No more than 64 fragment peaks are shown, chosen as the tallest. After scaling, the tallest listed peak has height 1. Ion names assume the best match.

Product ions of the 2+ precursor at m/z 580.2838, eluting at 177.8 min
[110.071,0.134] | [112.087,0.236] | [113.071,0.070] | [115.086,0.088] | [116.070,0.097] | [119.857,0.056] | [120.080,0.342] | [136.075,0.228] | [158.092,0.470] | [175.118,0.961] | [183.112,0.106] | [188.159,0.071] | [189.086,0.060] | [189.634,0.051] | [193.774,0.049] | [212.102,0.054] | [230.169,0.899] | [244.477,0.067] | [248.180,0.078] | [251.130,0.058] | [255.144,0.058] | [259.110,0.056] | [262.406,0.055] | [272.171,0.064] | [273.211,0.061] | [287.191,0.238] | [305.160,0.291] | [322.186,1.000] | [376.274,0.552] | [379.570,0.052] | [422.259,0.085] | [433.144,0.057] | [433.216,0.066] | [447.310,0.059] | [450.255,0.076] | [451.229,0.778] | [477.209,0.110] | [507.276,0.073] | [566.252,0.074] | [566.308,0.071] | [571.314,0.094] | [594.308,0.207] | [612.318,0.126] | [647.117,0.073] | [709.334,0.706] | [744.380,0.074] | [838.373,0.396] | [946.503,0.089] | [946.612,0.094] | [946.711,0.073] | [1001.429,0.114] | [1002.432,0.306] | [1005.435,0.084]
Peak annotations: 175.118 -> y1, 322.186 -> y2, 451.229 -> y3, 566.252 -> y4, 287.191 -> b1, 450.255 -> b2, 507.276 -> b3, 594.308 -> b4, 709.334 -> b5, 838.373 -> b6, 158.092 -> y1-NH3, 305.160 -> y2-NH3, 433.216 -> y3-H2O, 422.259 -> a2, 566.308 -> a4, 112.087 -> imm(R-NH3), 120.080 -> imm(F), 136.075 -> imm(Y), 230.169 -> intact tag
Proposed sequence: [TMT6plex]-GYGSN[Deamidated]EFR
Chance of being right: 0.99
Modifications: a TMT 6/10/11-plex tag on the N-terminus and deamidation on N5; Elemental formula: C48[13C]4H75N12[15N]O17; Calculated monoisotopic mass: 1158.5508 Da; Bond coverage: 7 of 7; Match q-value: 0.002; Protein: AAA+ ATPase domain-containing protein (CHLRE_14g627576v5, A0A2K3CYE9); Protein positions: 2527-2534; Taxon: Chlamydomonas reinhardtii; Observed mass: 1158.553 Da; Order not shown by the fragments: none

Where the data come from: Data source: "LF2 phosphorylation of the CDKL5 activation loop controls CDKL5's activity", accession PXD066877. Source organism: Chlamydomonas reinhardtii. Sample conditions: method: TMT 6-plex, Q Exactive Plus. The digesting enzyme was trypsin. The experiment used HCD for fragmentation.